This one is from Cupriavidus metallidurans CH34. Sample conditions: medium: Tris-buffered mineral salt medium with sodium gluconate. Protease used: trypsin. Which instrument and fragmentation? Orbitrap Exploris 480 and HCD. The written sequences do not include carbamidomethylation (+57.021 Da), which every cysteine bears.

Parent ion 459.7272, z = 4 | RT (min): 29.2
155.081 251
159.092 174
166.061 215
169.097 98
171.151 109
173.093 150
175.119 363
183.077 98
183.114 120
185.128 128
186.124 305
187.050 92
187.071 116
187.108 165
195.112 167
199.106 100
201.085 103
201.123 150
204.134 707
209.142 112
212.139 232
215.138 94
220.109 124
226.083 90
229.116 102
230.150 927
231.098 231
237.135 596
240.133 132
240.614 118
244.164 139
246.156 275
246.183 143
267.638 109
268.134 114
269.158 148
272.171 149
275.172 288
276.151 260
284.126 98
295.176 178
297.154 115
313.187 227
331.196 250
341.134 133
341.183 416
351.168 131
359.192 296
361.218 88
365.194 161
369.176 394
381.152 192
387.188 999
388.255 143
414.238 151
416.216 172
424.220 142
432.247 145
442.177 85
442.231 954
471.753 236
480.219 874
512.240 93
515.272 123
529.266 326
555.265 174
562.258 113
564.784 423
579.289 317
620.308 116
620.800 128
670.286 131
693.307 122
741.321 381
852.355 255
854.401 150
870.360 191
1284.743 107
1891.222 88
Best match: VHQDVEADDRPADIAGK (almost certain)
Mods: none | Elemental formula: C76H122N24O29 | Theoretical neutral mass: 1834.8810 Da | Precursor error: -0.7 ppm | Cleavages seen: 11 of 16 | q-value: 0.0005 | Species: Cupriavidus metallidurans | Observed mass: 1834.880 Da | Specificity: one end was not made by the enzyme | Order not shown by the fragments: V1-H2, R10-D13, G16-K17
Marked peaks: 480.219: b(4), 204.134: y(2), 237.135: b(2), 564.784: y(11) 2+, 529.266: y(10) 2+, 579.289: b(5), 186.124: y(2)-H2O, 275.172: y(3), 471.753: y(9) 2+, 381.152: HQD internal, 187.108: y(2)-NH3, 365.194: b(3), 414.238: y(8) 2+, 388.255: y(4), 620.800: y(12)-NH3 2+, 240.614: b(4) 2+, 620.308: y(12)-H2O 2+, 562.258: b(5)-NH3, 209.142: a(2), 284.126: PAD internal